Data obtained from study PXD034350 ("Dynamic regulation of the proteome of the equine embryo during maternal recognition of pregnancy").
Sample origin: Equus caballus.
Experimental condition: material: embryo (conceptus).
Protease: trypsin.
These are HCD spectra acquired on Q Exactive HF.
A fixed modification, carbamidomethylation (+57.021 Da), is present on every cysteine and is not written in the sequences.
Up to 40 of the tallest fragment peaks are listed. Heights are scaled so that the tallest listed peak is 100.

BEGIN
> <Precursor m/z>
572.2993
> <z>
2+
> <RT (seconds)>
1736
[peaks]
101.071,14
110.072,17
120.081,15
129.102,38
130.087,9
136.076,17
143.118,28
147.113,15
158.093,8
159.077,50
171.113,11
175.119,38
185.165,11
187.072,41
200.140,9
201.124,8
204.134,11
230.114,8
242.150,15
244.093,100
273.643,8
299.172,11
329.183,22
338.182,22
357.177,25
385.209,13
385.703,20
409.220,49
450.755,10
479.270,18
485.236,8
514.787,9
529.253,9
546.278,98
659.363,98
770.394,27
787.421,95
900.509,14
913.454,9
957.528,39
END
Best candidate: DAGLQLHAYR (prob. 0.99)
Modified residues: none | Molecular formula: C50H78N16O15 | Monoisotopic mass: 1142.5833 Da | Precursor error: +0.7 ppm | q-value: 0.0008 | Residues the ladder does not order: none
Assignments:
- 101.071: imm. Q
- 110.072: imm. H
- 136.076: imm. Y
- 143.118: internal GL-CO
- 158.093: y1-NH3
- 159.077: a2
- 171.113: internal GL
- 175.119: y1
- 187.072: b2
- 242.150: internal LQ
- 244.093: b3
- 299.172: internal GLQ
- 329.183: a4
- 338.182: y2
- 357.177: b4
- 385.703: y6-NH3 2+
- 409.220: y3
- 450.755: y7 2+
- 479.270: y8 2+
- 485.236: b5
- 514.787: y9 2+
- 529.253: y4-NH3
- 546.278: y4
- 659.363: y5
- 770.394: y6-NH3
- 787.421: y6
- 900.509: y7
- 957.528: y8